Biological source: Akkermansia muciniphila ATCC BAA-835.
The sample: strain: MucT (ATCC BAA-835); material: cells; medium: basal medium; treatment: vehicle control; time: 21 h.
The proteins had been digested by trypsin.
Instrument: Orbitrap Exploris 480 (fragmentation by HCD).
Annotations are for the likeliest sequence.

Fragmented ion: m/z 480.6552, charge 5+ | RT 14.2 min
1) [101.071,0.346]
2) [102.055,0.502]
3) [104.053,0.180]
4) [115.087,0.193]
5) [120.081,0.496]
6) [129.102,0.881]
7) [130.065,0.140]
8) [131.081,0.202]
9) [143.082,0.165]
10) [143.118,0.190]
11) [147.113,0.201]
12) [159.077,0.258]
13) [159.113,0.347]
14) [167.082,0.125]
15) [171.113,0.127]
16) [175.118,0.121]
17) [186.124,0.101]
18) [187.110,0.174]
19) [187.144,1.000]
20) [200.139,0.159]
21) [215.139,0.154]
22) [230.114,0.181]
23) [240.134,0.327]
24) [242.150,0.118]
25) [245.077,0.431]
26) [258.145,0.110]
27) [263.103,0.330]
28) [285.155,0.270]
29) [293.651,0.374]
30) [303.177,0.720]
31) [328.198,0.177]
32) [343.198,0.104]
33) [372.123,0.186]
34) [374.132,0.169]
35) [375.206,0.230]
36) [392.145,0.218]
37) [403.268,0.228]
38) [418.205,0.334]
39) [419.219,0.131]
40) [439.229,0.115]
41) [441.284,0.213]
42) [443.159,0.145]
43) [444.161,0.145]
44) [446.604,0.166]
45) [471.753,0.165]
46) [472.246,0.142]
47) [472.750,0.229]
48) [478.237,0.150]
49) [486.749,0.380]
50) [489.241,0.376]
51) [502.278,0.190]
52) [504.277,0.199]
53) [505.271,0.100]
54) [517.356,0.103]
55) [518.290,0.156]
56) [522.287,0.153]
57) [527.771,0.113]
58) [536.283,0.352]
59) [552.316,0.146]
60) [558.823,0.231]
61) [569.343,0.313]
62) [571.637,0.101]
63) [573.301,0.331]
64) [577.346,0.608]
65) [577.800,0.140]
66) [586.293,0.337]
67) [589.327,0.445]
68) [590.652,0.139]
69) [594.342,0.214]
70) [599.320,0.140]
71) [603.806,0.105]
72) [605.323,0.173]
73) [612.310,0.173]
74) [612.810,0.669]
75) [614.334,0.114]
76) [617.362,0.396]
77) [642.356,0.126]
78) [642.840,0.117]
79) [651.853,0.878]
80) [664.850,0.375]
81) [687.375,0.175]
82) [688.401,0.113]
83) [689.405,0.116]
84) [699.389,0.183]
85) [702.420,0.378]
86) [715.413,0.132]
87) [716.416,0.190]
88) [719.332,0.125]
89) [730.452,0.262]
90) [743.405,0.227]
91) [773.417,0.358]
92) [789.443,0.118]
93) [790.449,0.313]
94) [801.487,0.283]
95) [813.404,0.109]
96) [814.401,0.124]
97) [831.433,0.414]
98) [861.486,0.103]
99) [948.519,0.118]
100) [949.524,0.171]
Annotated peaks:
175.118,y1
303.177,y2
418.205,y3
489.241,y4
586.293,y5
293.651,y5(2+)
664.850,y12(2+)
129.102,b2(2+)
486.749,b8(2+)
536.283,b9(2+)
571.637,b15(3+)
605.323,b16(3+)
242.150,b4-NH3(2+)
478.237,b8-NH3(2+)
527.771,b9-NH3(2+)
577.800,b10-H2O(2+)
101.071,immonium Q
Top hit: KKDKDGNWVTSVRPTTPADQR
Conf.: very high, 99%
Alternative assignments: none
Elemental formula: C102H167N33O34; Error: +1.8 ppm; Share of listed intensity explained: 22%; Backbone bonds with an ion: 9 of 20; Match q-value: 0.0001; Taxon: Akkermansia muciniphila; Observed mass: 2398.240 Da
Likely also present: SAAIIAATGGK, charge 2, m/z 480.28; its peaks: y1 147.113, b2 159.077, b3 230.114, b4 343.198, y6 504.277, y7 617.362, y9 801.487